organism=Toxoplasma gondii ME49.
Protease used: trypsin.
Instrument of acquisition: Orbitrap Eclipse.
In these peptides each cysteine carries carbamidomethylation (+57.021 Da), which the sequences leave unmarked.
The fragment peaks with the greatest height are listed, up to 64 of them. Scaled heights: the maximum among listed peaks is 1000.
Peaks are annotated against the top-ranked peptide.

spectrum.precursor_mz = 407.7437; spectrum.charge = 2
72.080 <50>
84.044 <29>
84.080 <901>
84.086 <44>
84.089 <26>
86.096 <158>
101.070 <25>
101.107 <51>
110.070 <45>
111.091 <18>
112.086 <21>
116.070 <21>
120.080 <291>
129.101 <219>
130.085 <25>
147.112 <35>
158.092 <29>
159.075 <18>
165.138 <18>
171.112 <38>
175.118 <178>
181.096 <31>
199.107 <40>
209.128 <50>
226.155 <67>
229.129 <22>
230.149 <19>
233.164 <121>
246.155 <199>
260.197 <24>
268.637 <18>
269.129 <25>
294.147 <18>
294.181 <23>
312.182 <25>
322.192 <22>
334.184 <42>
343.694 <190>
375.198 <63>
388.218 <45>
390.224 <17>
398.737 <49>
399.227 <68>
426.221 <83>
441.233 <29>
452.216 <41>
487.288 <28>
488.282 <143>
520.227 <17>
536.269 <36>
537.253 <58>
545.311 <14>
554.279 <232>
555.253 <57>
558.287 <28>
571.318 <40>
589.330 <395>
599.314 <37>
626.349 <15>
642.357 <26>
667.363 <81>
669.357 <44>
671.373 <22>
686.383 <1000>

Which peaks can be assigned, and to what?
175.12 = y1 | 246.16 = y2 | 375.20 = y3 | 488.28 = y4 | 589.33 = y5 | 686.38 = y6 | 343.69 = y6^2+ | 226.16 = b2 | 158.09 = y1-NH3 | 229.13 = y2-NH3 | 571.32 = y5-H2O | 669.36 = y6-NH3 | 209.13 = b2-NH3 | 101.11 = a1 | 398.74 = prec-H2O^2+ | 399.23 = prec-NH3^2+ | 171.11 = internal-PT-CO | 181.10 = internal-PT-H2O | 199.11 = internal-PT | 441.23 = internal-PTLE | 84.04 = imm E-H2O | 84.08 = imm K-NH3 | 86.10 = imm L/I | 112.09 = imm R-NH3

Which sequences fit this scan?
KPTLEAR
Probability correct: 99%

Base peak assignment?
The ion y6 accounts for m/z 686.383: the last 6 residues (PTLEAR), charge 1+.

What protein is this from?
Replication factor C subunit 1 (TGME49_235170, S8GEA3), residues 563 to 569.

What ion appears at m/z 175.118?
Peak at m/z 175.118, assigned y1: the last residue (R), charge 1+.